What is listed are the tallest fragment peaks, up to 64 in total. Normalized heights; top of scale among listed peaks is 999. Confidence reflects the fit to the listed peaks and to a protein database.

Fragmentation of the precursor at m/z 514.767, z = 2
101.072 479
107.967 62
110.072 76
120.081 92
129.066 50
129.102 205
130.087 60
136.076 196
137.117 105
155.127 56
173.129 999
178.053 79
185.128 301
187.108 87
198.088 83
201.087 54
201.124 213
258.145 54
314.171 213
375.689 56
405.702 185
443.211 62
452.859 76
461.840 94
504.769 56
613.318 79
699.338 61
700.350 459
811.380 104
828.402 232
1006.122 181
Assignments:
185.13  y1
314.17  y2
443.21  y3
613.32  y5
700.35  y6
828.40  y7
201.12  b2
811.38  y7-NH3
405.70  y7-H2O^2+
173.13  a2
187.11  internal-SV
201.09  internal-AE
258.15  internal-SVA
101.07  Imm-Q
Putative IDs:
1) SLQSVAEER(+10.01), firm
Formula: C35[13C]6H71N9[15N]4O17 | Calculated mass: 1027.5174 Da | Share of listed intensity explained: 69% | Bonds covered: 6 of 8 | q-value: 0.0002 | Observed mass: 1027.519 Da | Residues whose order the peaks leave open: S1-L2, V5-A6

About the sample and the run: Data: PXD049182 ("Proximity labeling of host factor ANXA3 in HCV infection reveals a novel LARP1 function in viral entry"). Sample details: organism: Homo sapiens; hepatitis C virus; strain: Huh7.5; material: cell lysate streptavidin pull-down; extract: biotinylated proteins, streptavidin enrichment, in-gel trypsin digest. Proteolysis: trypsin. Acquisition: HCD on Q Exactive.